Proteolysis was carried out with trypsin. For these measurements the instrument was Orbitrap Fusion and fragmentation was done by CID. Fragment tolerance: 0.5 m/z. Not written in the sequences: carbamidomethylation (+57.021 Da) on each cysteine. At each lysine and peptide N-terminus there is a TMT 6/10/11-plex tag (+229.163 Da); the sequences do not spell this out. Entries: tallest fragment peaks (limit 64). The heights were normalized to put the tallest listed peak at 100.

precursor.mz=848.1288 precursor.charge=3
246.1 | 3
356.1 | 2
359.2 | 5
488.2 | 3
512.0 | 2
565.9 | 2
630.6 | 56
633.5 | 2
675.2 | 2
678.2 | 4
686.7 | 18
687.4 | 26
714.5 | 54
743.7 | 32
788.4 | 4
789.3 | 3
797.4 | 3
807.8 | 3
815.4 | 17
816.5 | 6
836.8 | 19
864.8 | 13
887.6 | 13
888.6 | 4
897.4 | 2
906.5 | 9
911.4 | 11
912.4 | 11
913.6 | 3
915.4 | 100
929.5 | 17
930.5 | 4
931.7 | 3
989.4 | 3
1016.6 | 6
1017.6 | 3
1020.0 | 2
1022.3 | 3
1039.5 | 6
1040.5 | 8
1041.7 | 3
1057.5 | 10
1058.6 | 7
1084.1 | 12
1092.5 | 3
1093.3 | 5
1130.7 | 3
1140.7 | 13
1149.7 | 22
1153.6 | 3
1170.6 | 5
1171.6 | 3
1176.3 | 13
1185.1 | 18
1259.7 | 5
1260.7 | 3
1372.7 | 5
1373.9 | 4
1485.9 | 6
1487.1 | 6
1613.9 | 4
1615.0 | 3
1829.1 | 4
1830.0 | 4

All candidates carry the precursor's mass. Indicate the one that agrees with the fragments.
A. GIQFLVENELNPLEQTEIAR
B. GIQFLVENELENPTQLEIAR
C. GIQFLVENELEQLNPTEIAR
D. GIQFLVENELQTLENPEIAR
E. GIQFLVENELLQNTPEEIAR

Option E: GIQFLVENELLQNTPEEIAR. Compare the matched b and y ions: 12 for A, 12 for B, 14 for C, 11 for D and 18 for E.

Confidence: 0.99
Peak identities: y(2) (246.1); y(3) (359.2); y(4) (488.2); b(9)^2 (630.6); y(11)-H2O^2 (633.5); b(10)^2 (687.4); y(6) (714.5); b(11)^2 (743.7); b(5) (788.4); y(7)-H2O (797.4); y(7) (815.4); y(7) 13C (816.5); b(13)^2 (864.8); b(6) (887.6); b(6) 13C (888.6); y(8)-H2O (911.4); b(14)^2 (915.4); y(8) (929.5); y(8) 13C (930.5); b(7) (1016.6); b(7) 13C (1017.6); y(9)-H2O (1039.5); y(9)-NH3 (1040.5); y(9)-NH3 13C (1041.7); y(9) (1057.5); y(9) 13C (1058.6); b(17)^2 (1092.5); b(8) (1130.7); y(10)-NH3 (1153.6); y(10) (1170.6); y(10) 13C (1171.6); b(19)^2 (1185.1); b(9) (1259.7); b(9) 13C (1260.7); b(10) (1372.7); b(10) 13C (1373.9); b(11) (1485.9); b(11) 13C (1487.1); b(12) (1613.9); b(12) 13C (1615.0); b(14) (1829.1); b(14) 13C (1830.0)